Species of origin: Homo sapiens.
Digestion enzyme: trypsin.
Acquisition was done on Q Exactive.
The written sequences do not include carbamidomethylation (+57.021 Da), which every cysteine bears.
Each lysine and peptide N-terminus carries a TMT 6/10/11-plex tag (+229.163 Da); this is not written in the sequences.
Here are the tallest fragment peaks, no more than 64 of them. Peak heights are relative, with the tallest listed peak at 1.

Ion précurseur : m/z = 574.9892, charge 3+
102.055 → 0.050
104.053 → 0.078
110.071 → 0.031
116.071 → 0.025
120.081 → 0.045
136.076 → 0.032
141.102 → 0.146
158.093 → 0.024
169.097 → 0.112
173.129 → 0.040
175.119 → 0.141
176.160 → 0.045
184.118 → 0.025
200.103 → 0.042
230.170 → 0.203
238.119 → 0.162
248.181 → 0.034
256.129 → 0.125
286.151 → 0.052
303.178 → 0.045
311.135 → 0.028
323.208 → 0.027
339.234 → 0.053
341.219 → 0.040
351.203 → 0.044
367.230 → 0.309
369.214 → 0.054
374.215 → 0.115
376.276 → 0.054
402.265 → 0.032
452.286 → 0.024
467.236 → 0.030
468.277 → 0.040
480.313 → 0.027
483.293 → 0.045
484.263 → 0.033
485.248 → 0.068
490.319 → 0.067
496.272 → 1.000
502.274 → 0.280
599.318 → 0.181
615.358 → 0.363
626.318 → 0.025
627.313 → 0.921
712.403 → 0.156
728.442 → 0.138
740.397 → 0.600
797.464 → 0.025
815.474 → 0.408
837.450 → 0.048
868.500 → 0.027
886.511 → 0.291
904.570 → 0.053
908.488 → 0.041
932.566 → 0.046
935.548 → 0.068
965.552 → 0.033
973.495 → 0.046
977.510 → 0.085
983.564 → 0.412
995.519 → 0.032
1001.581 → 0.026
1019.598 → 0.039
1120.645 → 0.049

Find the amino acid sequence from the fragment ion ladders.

Charge 3+ and m/z 574.9892 put the neutral mass of the precursor at 1721.946 Da.

y ions in order from the C-terminus, measured from water plus a proton (19.018):
y1 175.119: +156.101 = R
y2 303.178: +128.059 = Q
y3 374.215: +71.037 = A
y4 502.274: +128.059 = Q
y5 615.358: +113.084 = L/I
y6 728.442: +113.084 = L/I
y7 815.474: +87.032 = S
y8 886.511: +71.037 = A
y9 983.564: +97.053 = P
The last y ion falls 739.39 short of MH+, which corresponds to an unassigned stretch

We read the b series from the N-terminus, starting from a proton (1.007):
b1 367.230: +366.223 = H with the terminal +229.16
b2 496.272: +129.042 = E
b3 627.313: +131.041 = M
b4 740.397: +113.084 = L/I
b5 837.450: +97.053 = P
b6 908.488: +71.038 = A
b7 995.519: +87.031 = S

We match the spectrum to HEMLPASLIQAQR, calculated mass 1721.945 Da. The ladders do not distinguish L from I.

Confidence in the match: secure
Peaks accounted for: 175.119 y1+ | 303.178 y2+ | 374.215 y3+ | 502.274 y4+ | 615.358 y5+ | 728.442 y6+ | 815.474 y7+ | 886.511 y8+ | 983.564 y9+ | 367.230 b1+ | 184.118 b1++ | 496.272 b2+ | 627.313 b3+ | 740.397 b4+ | 837.450 b5+ | 908.488 b6+ | 995.519 b7+ | 158.093 y1-NH3+ | 286.151 y2-NH3+ | 484.263 y4-H2O+ | 485.248 y4-NH3+ | 797.464 y7-H2O+ | 868.500 y8-H2O+ | 965.552 y9-H2O+ | 977.510 b7-H2O+ | 339.234 a1+ | 468.277 a2+ | 599.318 a3+ | 712.403 a4+ | 141.102 internal-PA-CO | 169.097 internal-PA | 200.103 internal-QA | 238.119 internal-PAS-H2O | 256.129 internal-PAS | 369.214 internal-LPAS | 102.055 immonium E | 104.053 immonium M | 110.071 immonium H | 230.170 whole tag